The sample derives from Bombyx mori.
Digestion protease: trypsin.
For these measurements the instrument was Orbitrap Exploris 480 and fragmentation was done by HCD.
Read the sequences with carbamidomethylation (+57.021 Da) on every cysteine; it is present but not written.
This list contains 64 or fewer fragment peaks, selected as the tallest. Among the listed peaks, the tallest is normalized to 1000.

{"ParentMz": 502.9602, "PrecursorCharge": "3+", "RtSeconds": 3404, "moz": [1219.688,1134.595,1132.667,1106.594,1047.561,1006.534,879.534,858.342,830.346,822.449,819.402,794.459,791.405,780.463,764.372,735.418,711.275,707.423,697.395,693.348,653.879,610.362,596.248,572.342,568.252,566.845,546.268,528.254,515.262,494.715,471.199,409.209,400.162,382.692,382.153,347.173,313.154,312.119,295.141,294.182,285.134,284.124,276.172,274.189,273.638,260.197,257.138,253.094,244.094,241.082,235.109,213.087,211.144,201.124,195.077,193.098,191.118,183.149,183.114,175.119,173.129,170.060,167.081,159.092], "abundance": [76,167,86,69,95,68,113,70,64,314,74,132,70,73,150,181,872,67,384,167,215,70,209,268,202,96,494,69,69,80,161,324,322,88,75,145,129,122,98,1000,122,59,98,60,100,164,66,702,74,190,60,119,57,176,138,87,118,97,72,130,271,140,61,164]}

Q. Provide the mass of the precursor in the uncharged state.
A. The m/z less the proton mass (1.00728), all multiplied by 3, is 1505.859 Da.

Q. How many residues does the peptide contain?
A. The peptide is 14 residues long.

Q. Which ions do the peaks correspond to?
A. 173.129 = a2, 183.114 = b2-H2O, 201.124 = b2, 260.197 = y2, 295.141 = PSQ-H2O internal, 313.154 = PSQ internal, 566.845 = y10^2+, 572.342 = y5, 610.362 = y11^2+, 653.879 = y12^2+, 697.395 = y13^2+, 794.459 = a8, 822.449 = b8, 879.534 = y8

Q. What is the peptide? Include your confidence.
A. {"ISSSPRPPIPSQIK": "confident, 99%"}

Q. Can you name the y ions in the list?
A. y2, y5, y8, y10, y11, y12 and y13.